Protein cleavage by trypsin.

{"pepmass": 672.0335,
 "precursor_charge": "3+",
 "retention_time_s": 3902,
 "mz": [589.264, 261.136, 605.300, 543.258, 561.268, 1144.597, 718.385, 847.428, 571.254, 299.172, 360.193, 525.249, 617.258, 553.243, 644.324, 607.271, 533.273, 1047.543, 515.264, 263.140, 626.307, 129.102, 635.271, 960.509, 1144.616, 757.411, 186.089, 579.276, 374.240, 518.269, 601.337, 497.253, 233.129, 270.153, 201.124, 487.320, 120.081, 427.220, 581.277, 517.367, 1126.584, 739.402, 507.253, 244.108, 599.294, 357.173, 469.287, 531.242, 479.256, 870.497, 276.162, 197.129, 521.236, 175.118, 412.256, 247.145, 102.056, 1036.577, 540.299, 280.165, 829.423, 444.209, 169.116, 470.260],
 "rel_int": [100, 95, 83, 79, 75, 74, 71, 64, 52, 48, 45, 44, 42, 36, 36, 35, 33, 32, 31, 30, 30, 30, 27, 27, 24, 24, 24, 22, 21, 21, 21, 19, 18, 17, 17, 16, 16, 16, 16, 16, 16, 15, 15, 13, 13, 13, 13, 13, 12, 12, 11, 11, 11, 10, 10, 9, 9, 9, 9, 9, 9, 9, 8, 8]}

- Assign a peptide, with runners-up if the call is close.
  #1 ISSIQDILPSLELSNQTR - high, 99%

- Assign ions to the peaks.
  y1 = 175.118 | y4 = 518.269 | y5 = 605.300 | y6 = 718.385 | y7 = 847.428 | y8 = 960.509 | y9 = 1047.543 | y10 = 1144.597 | b2 = 201.124 | b6 = 644.324 | b7 = 757.411 | b8 = 870.497 | y7-18 = 829.423 | y9-18(2+) = 515.264 | y10-18 = 1126.584 | b7-18 = 739.402 | b10-18 = 1036.577 | internal PSLE = 427.220 | internal SIQD = 444.209 | internal IQDI = 470.260 | E immonium = 102.056

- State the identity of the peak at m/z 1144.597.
  That's y10 at m/z 1144.597, in other words the last 10 residues (PSLELSNQTR), charge 1+.

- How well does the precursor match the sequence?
  By calculation the m/z is 672.0320, which means an error of +2.2 ppm.

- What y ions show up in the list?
  y1, y4, y5, y6, y7, y8, y9 and y10.

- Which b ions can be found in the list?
  b2, b6, b7 and b8.